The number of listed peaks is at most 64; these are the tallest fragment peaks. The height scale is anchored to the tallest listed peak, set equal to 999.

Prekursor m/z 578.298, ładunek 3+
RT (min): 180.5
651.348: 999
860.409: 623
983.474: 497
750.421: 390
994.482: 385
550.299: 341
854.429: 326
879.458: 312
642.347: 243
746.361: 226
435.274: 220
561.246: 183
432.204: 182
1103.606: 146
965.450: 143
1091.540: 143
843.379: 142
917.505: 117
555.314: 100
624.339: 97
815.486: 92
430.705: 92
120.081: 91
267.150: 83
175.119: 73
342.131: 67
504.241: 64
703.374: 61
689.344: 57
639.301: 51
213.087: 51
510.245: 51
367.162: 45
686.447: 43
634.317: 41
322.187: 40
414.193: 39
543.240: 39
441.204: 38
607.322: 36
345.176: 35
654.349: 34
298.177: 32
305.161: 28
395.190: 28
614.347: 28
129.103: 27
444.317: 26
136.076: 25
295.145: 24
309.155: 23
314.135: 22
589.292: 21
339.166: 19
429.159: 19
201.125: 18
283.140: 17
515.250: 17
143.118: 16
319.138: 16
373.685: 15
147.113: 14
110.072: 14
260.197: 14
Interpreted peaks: y1 = 175.119; y2 = 322.187; y3 = 435.274; y4 = 550.299; y5 = 651.348; y6 = 750.421; y7 = 879.458; y8 = 994.482; y9 = 1091.540; b3 = 345.176; b5 = 555.314; b6 = 642.347; b8 = 854.429; b9 = 983.474; y2-NH3 = 305.161; y5-NH3 = 634.317; b6-H2O = 624.339; b9-H2O = 965.450; int(LS) = 201.125; int(PD) = 213.087; int(PLS) = 298.177; int(SEP) = 314.135; int(PDE) = 342.131; int(SPDE) = 429.159; int(PLSPDE) = 639.301; Imm-F = 120.081
Peptide call: KSEPLSPDEVTDLFR
Estimated probability: 0.99
Mods: none
Elemental formula: C76H121N19O27
Matched intensity: 63%
Backbone bonds with an ion: 11 of 14
Protein: Signal recognition particle subunit SRP72 (BN1205_055460, V4Z883)
Protein's organism: Toxoplasma gondii
Measured neutral mass: 1731.872 Da

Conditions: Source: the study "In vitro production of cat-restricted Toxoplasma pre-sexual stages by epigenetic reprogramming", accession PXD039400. Species in the dataset: Homo sapiens and Toxoplasma gondii RH. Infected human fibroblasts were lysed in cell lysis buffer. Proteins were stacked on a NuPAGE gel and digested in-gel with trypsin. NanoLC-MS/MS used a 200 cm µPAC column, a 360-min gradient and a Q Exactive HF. Conditions of this sample: strain: RH AP2XII-1 mAID / AP2XI-2 mAID; material: infected human foreskin fibroblast cells; genotype: AP2XII-1 and AP2XI-2 conditional double knockdown (auxin-inducible degron); treatment: indole-3-acetic acid (AP2 depletion); time: 48 h; medium: DMEM with 10% fetal bovine serum. Peptides were produced with trypsin as the protease. Analysis was carried out on Q Exactive HF.